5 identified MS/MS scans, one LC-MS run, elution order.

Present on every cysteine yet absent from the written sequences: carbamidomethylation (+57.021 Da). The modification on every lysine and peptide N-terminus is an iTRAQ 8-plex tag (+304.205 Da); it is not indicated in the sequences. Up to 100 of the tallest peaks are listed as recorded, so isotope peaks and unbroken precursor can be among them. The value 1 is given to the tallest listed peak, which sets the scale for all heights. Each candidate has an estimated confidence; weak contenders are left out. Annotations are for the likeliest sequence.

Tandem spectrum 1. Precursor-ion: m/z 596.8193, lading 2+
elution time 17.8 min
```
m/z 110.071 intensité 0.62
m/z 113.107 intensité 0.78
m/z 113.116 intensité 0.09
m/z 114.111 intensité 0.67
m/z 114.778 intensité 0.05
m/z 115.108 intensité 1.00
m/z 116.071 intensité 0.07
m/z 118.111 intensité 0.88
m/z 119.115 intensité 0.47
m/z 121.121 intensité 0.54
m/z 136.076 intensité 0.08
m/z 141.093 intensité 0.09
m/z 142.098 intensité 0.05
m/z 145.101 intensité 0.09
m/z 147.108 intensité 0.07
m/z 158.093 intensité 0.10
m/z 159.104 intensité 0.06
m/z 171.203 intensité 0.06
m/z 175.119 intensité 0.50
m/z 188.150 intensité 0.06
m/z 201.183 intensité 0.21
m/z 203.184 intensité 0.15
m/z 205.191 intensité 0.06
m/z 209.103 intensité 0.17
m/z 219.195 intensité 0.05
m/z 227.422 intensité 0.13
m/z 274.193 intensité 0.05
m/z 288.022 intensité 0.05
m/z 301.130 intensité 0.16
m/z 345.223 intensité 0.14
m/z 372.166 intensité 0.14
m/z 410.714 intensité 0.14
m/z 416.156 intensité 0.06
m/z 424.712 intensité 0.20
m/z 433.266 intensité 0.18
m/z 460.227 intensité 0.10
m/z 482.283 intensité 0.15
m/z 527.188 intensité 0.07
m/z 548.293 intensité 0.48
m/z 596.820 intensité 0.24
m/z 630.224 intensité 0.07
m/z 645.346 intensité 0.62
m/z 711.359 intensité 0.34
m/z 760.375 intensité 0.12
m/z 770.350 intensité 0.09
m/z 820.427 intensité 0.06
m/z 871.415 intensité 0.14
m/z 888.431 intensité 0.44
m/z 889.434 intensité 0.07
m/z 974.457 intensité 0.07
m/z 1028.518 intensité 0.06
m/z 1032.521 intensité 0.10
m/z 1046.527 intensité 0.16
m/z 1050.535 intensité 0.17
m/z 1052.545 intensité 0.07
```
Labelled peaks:
175.119,y1
274.193,y2
345.223,y3
482.283,y4
645.346,y5
760.375,y6
433.266,b1
548.293,b2
711.359,b3
424.712,b4^2
460.227,b5^2
158.093,y1-17
596.820,p^2
209.103,HA internal
301.130,YH internal
372.166,YHA internal
416.156,DYH internal
110.071,immonium H
136.076,immonium Y
113.107,reporter
113.116,reporter
114.111,reporter
115.108,reporter
118.111,reporter
119.115,reporter
121.121,reporter
Top candidate: QDYHAVR
Assignment confidence: 0.99
Bond coverage: 6 of 6
Residues whose order the peaks leave open: none

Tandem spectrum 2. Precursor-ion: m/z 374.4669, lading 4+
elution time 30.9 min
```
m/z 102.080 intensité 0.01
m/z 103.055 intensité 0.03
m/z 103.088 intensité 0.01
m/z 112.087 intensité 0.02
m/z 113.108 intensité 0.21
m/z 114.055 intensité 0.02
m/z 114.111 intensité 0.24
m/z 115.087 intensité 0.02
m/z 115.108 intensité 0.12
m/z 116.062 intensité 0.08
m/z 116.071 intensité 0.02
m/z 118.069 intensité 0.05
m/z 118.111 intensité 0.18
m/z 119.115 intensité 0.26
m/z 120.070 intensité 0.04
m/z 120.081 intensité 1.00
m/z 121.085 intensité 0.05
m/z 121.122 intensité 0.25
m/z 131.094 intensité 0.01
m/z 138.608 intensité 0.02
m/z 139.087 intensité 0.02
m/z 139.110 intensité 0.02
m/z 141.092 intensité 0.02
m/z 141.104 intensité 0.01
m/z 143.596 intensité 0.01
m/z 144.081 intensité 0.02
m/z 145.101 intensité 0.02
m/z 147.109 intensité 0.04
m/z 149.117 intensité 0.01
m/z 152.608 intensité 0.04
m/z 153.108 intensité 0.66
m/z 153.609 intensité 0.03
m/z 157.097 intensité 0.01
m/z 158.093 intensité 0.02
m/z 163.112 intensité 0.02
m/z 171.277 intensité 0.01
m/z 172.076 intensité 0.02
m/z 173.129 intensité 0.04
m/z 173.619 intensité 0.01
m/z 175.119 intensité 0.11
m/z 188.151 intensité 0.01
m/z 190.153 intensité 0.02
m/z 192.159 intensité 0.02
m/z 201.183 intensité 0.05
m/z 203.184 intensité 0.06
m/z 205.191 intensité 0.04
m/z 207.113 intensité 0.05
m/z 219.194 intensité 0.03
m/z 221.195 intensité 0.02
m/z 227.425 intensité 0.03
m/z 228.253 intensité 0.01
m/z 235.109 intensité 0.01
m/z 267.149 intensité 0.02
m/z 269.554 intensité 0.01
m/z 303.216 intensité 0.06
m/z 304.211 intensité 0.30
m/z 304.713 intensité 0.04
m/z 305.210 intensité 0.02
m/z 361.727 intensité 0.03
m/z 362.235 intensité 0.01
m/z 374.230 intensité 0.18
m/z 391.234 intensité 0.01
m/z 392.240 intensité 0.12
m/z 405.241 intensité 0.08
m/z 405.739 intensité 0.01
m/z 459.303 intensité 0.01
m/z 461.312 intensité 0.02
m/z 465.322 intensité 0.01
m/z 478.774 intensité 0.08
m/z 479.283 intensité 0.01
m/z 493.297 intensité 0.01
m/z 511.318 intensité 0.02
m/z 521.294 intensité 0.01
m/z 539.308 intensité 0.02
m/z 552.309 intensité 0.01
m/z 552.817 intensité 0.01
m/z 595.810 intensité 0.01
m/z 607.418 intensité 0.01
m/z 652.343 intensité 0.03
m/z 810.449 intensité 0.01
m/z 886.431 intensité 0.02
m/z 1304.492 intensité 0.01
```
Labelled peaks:
175.119,y1
607.418,y2
304.211,y2^2
361.727,y3^2
405.241,y4^2
478.774,y5^2
552.309,y6^2
392.240,b1
539.308,b2
158.093,y1-17
521.294,b2-18
511.318,a2
112.087,immonium R-17
305.210,intact tag
113.108,reporter
114.111,reporter
115.108,reporter
118.111,reporter
119.115,reporter
121.122,reporter
304.713,y2^2 isotope
405.739,y4^2 isotope
Top candidate: SFFSDKR
Assignment confidence: 0.99
Bond coverage: 6 of 6
Residues whose order the peaks leave open: none

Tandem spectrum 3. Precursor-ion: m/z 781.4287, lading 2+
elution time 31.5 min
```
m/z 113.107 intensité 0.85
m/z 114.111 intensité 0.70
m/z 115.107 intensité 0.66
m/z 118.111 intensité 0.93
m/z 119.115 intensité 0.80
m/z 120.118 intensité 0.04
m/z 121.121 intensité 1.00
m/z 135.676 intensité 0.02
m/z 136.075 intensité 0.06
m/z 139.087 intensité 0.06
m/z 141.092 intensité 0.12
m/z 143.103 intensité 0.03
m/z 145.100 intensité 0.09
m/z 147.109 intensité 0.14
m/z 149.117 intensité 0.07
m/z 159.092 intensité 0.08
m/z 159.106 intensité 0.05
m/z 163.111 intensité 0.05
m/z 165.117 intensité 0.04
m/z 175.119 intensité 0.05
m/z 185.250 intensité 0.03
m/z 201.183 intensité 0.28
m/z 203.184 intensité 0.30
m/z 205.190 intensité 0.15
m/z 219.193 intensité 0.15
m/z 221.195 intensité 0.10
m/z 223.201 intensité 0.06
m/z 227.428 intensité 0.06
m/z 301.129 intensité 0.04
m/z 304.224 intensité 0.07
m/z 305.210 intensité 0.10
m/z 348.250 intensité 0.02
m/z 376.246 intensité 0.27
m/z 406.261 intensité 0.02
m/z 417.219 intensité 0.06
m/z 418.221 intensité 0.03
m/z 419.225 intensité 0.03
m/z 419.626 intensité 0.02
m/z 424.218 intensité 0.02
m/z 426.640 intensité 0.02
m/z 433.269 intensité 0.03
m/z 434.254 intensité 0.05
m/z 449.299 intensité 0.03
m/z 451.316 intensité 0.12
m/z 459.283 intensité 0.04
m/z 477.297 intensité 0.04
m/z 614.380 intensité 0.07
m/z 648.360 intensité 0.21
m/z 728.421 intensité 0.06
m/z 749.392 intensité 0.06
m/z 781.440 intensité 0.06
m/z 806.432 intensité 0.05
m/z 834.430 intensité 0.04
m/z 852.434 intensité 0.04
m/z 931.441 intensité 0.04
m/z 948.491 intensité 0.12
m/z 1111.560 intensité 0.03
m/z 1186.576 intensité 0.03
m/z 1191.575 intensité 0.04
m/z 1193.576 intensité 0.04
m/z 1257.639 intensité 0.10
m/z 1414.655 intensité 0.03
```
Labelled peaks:
451.316,y1
614.380,y2
728.421,y3
376.246,b1
477.297,b2
648.360,b4
834.430,b5
948.491,b6
1111.560,b7
459.283,b2-18
931.441,b6-17
348.250,a1
449.299,a2
136.075,immonium Y
159.092,immonium W
305.210,intact tag
113.107,reporter
114.111,reporter
115.107,reporter
118.111,reporter
119.115,reporter
120.118,reporter
121.121,reporter
Top candidate: ATGNWNYK
Assignment confidence: 0.99
Bond coverage: 6 of 7
Residues whose order the peaks leave open: G3-N4

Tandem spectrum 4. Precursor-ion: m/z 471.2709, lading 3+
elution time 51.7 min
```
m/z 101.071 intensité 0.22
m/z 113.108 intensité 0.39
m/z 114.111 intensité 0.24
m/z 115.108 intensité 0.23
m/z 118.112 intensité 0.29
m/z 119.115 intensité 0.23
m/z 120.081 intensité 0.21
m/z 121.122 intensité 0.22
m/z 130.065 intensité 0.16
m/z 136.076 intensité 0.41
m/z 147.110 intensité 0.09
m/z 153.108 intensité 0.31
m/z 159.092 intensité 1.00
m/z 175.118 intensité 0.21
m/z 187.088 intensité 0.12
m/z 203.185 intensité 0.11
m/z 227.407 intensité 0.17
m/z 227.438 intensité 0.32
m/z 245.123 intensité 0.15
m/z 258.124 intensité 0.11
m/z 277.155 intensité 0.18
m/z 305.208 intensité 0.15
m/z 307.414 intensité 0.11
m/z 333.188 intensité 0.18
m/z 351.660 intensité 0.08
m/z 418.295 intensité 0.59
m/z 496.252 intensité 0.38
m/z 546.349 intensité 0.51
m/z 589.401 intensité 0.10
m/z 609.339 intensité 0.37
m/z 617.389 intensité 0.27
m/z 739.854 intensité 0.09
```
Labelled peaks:
175.118,y1
333.188,y3
496.252,y4
609.339,y5
418.295,b1
546.349,b2
617.389,b3
245.123,y2-17
589.401,a3
258.124,AW internal
277.155,LY internal
101.071,immonium Q
136.076,immonium Y
159.092,immonium W
113.108,reporter
114.111,reporter
115.108,reporter
118.112,reporter
119.115,reporter
121.122,reporter
Top candidate: LQAWLYASR
Assignment confidence: 0.99
Bond coverage: 7 of 8
Residues whose order the peaks leave open: A7-S8

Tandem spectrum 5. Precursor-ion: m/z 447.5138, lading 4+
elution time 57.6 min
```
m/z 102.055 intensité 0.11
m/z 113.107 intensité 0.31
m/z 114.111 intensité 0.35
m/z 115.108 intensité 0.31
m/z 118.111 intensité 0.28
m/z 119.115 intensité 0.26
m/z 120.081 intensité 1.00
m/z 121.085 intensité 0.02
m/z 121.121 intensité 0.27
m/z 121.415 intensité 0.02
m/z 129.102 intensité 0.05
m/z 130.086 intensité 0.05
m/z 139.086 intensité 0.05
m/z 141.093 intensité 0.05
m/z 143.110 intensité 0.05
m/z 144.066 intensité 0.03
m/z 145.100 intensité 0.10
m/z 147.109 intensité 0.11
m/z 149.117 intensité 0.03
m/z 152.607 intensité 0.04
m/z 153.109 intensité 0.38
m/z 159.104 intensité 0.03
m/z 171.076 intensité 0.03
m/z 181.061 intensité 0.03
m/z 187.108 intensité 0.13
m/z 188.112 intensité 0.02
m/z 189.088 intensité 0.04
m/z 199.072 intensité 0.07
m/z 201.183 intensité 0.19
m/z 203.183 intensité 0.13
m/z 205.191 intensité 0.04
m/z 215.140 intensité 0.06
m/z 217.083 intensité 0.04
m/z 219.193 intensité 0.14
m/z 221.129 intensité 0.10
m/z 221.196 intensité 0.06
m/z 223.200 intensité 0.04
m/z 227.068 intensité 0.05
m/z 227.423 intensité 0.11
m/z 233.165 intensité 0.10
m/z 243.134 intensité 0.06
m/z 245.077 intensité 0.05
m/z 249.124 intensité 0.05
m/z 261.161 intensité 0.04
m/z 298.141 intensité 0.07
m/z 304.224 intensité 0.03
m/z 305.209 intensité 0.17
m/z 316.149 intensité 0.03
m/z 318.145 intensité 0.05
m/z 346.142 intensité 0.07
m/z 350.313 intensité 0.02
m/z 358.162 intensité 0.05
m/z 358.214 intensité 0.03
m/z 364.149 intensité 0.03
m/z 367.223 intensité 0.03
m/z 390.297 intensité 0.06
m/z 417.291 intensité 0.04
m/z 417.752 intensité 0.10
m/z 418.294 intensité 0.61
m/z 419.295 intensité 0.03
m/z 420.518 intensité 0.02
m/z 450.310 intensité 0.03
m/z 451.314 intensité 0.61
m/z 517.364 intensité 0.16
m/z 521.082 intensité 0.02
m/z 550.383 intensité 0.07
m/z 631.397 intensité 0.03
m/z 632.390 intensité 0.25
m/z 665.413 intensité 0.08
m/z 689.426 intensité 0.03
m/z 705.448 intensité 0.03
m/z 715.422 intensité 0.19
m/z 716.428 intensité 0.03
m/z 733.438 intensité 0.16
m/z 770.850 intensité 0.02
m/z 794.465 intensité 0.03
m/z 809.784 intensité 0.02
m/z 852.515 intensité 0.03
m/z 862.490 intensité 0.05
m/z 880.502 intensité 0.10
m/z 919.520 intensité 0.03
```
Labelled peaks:
451.314,y1
550.383,y2
665.413,y3
794.465,y4
418.294,b1
517.364,b2
632.390,b3
733.438,b4
880.502,b5
715.422,b4-18
862.490,b5-18
390.297,a1
852.515,a5
298.141,VDT-18 internal
316.149,VDT internal
358.162,LED internal
364.149,DTF internal
102.055,immonium E
113.107,reporter
114.111,reporter
115.108,reporter
118.111,reporter
119.115,reporter
121.121,reporter
419.295,b1 isotope
716.428,b4-18 isotope
Top candidate: LVDTFLEDVK
Assignment confidence: 0.99
Bond coverage: 9 of 9
Residues whose order the peaks leave open: none

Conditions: Species sampled: Capra hircus. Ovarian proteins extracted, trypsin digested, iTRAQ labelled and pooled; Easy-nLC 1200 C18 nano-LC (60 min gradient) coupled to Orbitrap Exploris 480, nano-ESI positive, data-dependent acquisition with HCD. The protease here was trypsin.